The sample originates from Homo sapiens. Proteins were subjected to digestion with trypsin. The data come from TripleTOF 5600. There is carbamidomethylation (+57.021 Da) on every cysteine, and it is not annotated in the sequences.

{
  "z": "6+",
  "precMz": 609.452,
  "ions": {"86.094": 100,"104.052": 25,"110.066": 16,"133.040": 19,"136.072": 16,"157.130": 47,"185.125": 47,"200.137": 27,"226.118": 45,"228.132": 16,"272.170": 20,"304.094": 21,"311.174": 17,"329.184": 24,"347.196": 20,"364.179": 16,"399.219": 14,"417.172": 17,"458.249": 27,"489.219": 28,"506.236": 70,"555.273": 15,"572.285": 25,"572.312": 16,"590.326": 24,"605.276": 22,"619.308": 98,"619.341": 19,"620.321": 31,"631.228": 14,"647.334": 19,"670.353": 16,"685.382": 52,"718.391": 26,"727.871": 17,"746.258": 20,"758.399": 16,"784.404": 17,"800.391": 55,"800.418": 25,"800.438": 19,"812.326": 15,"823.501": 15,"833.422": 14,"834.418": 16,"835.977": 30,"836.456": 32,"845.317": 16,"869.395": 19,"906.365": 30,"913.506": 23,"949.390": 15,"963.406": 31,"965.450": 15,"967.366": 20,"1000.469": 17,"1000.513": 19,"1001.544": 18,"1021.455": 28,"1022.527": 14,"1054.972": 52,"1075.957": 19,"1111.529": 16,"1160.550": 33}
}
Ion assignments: 86.094: imm(L/I), 104.052: imm(M), 304.094: int. GMD, 329.184: y3-NH3, 399.219: b4, 489.219: y4-NH3, 506.236: y4, 718.391: y6, 833.422: y7, 1054.972: b18 2+
Peptide matches:
1. AIVDCGFEHPSEVQHECIPQAILGMDVLCQAK (0.60)
2. something else (0.40)